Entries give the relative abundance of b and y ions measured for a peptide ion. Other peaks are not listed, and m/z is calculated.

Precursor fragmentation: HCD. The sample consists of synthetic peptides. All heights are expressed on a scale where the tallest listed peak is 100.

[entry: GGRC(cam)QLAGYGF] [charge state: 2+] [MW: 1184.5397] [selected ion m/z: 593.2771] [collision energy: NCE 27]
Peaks
166.086 (62) "y1"
223.108 (100) "y2"
271.151 (4) "b3"
386.171 (17) "y3"
400.695 (7) "b8++"
443.193 (9) "y4"
482.227 (10) "b9++"
510.738 (10) "b10++"
514.230 (10) "y5"
559.241 (12) "b5"
627.314 (2) "y6"
672.325 (37) "b6"
743.362 (77) "b7"
800.383 (72) "b8"
963.447 (86) "b9"
1020.468 (37) "b10"
//

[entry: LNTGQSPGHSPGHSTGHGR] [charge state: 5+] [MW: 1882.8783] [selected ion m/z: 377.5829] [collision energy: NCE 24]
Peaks
175.119 (4) "y1"
185.103 (6) "y3++"
213.614 (3) "y4++"
228.134 (26) "b2"
232.140 (11) "y2"
251.125 (2) "y7+++"
264.138 (3) "y5++"
302.483 (8) "y9+++"
307.654 (24) "y6++"
329.182 (5) "b3"
331.493 (6) "y10+++"
369.199 (8) "y3"
376.183 (13) "y7++"
377.180 (24) "y11+++"
386.203 (6) "b4"
396.187 (19) "y12+++"
404.694 (9) "y8++"
426.221 (28) "y4"
428.538 (100) "y13+++"
453.213 (54) "b14+++"
453.220 (54) "y9++"
457.548 (72) "y14+++"
496.736 (47) "y10++"
500.235 (6) "y15+++"
519.242 (32) "y16+++"
527.268 (29) "y5"
552.924 (9) "y17+++"
565.266 (14) "y11++"
593.777 (20) "y12++"
614.300 (49) "y6"
642.303 (49) "y13++"
685.819 (26) "y14++"
751.359 (2) "y7"
808.381 (4) "y8"
905.434 (13) "y9"
992.466 (5) "y10"
//

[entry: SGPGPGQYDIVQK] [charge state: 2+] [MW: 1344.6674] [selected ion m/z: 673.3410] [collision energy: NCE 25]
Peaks
145.061 (1) "b2"
147.113 (3) "y1"
242.114 (2) "b3"
275.171 (4) "y2"
299.135 (7) "b4"
374.240 (4) "y3"
396.188 (1) "b5"
453.209 (1) "b6"
487.324 (3) "y4"
524.277 (11) "y9++"
552.788 (2) "y10++"
581.268 (1) "b7"
601.314 (100) "y11++"
602.351 (2) "y5"
629.825 (10) "y12++"
744.331 (1) "b8"
765.414 (5) "y6"
859.358 (1) "b9"
893.473 (2) "y7"
950.494 (2) "y8"
972.442 (2) "b10"
1047.547 (14) "y9"
1071.510 (3) "b11"
1104.568 (6) "y10"
1199.569 (2) "b12"
1201.621 (1) "y11"
//

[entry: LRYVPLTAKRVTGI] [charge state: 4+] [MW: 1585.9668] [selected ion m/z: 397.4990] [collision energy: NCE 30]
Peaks
132.102 (8) "y1"
189.123 (7) "y2"
217.132 (3) "b3++"
270.192 (67) "b2"
290.171 (3) "y3"
315.192 (4) "b5++"
337.221 (10) "y6++"
352.557 (23) "y10+++"
372.740 (9) "y7++"
423.264 (63) "y8++"
433.256 (81) "b3"
479.806 (43) "y9++"
528.332 (100) "y10++"
532.324 (56) "b4"
545.341 (9) "y5"
673.436 (19) "y6"
744.473 (27) "y7"
845.520 (69) "y8"
958.604 (17) "y9"
//

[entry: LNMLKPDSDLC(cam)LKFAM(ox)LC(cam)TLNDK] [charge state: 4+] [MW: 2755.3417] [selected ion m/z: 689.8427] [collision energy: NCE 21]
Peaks
147.113 (7) "y1"
228.134 (91) "b2"
359.175 (26) "b3"
375.676 (11) "y6++"
376.183 (13) "y3"
432.218 (5) "y7++"
472.259 (8) "b4"
489.267 (15) "y4"
507.750 (12) "b9++"
559.290 (10) "b14+++"
564.292 (5) "b10++"
581.626 (10) "y14+++"
590.314 (69) "y5"
631.981 (16) "b16+++"
678.836 (12) "y11++"
719.672 (11) "y18+++"
735.378 (39) "y12++"
750.345 (47) "y6"
762.371 (33) "y19+++"
800.065 (26) "y20+++"
815.393 (66) "y13++"
832.410 (8) "b21+++"
843.745 (100) "y21+++"
863.429 (25) "y7"
871.936 (16) "y14++"
873.950 (9) "b15++"
881.760 (89) "y22+++"
947.467 (29) "b16++"
1004.009 (14) "b17++"
1014.492 (20) "b9"
1079.005 (53) "y18++"
//

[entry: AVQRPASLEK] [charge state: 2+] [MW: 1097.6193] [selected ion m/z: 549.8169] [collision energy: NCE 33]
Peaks
147.113 (67) "y1"
171.113 (15) "b2"
276.155 (31) "y2"
299.171 (4) "b3"
312.185 (1) "b6++"
322.684 (2) "y6++"
355.701 (6) "b7++"
389.239 (9) "y3"
412.243 (5) "b8++"
455.272 (20) "b4"
464.764 (9) "y8++"
476.271 (8) "y4"
476.764 (3) "b9++"
514.298 (11) "y9++"
547.309 (2) "y5"
552.325 (1) "b5"
623.362 (11) "b6"
644.361 (18) "y6"
710.394 (56) "b7"
800.462 (11) "y7"
823.478 (75) "b8"
928.521 (27) "y8"
952.521 (100) "b9"
//

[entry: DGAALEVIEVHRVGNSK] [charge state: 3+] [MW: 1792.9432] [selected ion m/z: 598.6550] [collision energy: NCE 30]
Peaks
147.113 (27) "y1"
173.056 (48) "b2"
244.093 (77) "b3"
315.130 (33) "b4"
405.209 (6) "y4"
448.757 (10) "y8++"
504.278 (8) "y5"
513.278 (19) "y9++"
569.820 (31) "y10++"
619.354 (52) "y11++"
660.379 (15) "y6"
683.875 (100) "y12++"
740.418 (90) "y13++"
775.936 (75) "y14++"
797.438 (24) "y7"
811.455 (15) "y15++"
896.506 (9) "y8"
1025.549 (10) "y9"
1138.633 (6) "y10"
//

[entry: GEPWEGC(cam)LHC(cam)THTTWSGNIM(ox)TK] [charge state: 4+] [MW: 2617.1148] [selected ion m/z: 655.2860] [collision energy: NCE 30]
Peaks
147.113 (22) "y1"
187.071 (44) "b2"
248.160 (7) "y2"
395.196 (12) "y3"
476.731 (7) "y8++"
488.864 (9) "b12+++"
508.280 (8) "y4"
622.323 (6) "y5"
646.309 (24) "y11++"
679.344 (34) "y6"
716.980 (11) "y18+++"
766.376 (55) "y7"
779.007 (44) "y19+++"
811.358 (100) "y20+++"
845.377 (10) "y14++"
952.456 (48) "y8"
1010.445 (21) "y17++"
1053.503 (9) "y9"
1074.967 (11) "y18++"
//

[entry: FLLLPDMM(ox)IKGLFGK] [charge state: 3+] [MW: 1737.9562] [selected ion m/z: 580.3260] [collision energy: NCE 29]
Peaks
147.113 (2) "y1"
204.134 (4) "y2"
261.158 (34) "y5++"
261.160 (34) "b2"
351.203 (4) "y3"
374.244 (16) "b3"
487.328 (1) "b4"
520.785 (7) "y9++"
578.299 (3) "y10++"
626.825 (100) "y11++"
649.403 (3) "y6"
683.367 (24) "y12++"
739.909 (15) "y13++"
762.487 (1) "y7"
796.451 (2) "y14++"
909.523 (2) "y8"
1040.563 (2) "y9"
1155.590 (1) "y10"
1252.643 (9) "y11"
//

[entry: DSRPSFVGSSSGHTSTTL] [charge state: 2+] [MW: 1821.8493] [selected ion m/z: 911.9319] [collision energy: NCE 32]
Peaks
233.150 (15) "y2"
359.167 (38) "b3"
543.252 (7) "b5"
651.297 (91) "b13++"
659.336 (10) "y6"
690.321 (15) "b6"
701.821 (100) "b14++"
716.357 (7) "y7"
745.337 (26) "b15++"
789.389 (27) "b7"
795.861 (13) "b16++"
846.385 (26) "b17++"
846.410 (26) "b8"
854.418 (30) "y17++"
890.421 (5) "y9"
933.442 (12) "b9"
1020.474 (13) "b10"
1034.475 (9) "y11"
1107.506 (19) "b11"
1133.543 (6) "y12"
1164.528 (77) "b12"
1301.587 (20) "b13"
1402.635 (7) "b14"
//

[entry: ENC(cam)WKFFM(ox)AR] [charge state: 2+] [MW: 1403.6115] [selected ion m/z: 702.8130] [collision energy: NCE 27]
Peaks
175.119 (12) "y1"
244.093 (13) "b2"
246.156 (10) "y2"
393.191 (12) "y3"
404.123 (48) "b3"
501.255 (5) "y7++"
540.260 (37) "y4"
581.270 (52) "y8++"
590.203 (7) "b4"
638.292 (38) "y9++"
687.328 (100) "y5"
718.298 (2) "b5"
815.423 (54) "y6"
865.366 (8) "b6"
1001.503 (30) "y7"
1012.435 (4) "b7"
1159.470 (2) "b8"
1161.533 (9) "y8"
1230.507 (2) "b9"
//